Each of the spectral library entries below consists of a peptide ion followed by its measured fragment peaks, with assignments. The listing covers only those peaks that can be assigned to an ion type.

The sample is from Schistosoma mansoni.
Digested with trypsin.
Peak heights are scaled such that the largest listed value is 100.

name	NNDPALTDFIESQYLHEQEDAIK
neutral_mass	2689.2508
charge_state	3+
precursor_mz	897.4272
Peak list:
212.07   80.2 <b2-NH3>
229.09   97.6 <b2>
260.20   11.2 <y2>
282.18   29.9 <internal PAL>
284.12   33.7 <internal DPA>
327.09   53.2 <b3-NH3>
330.17   15.1 <internal LTD>
331.23   32.1 <y3>
344.12   81.8 <b3>
364.15   24.1 <internal TDF>
424.15   9.0 <b4-NH3>
429.24   9.1 <y4-NH3>
477.24   7.8 <internal LTDF>
498.26   28.5 <internal PALTD>
645.32   9.6 <internal PALTDF>
703.36   14.0 <y6>
823.36   13.0 <b8-H2O>
832.41   18.2 <y7>
969.47   100.0 <y8>
1082.54   61.8 <y9>
1245.62   14.1 <y10>
1460.70   71.1 <y12>
1589.73   88.7 <y13>
Est. probability: 0.99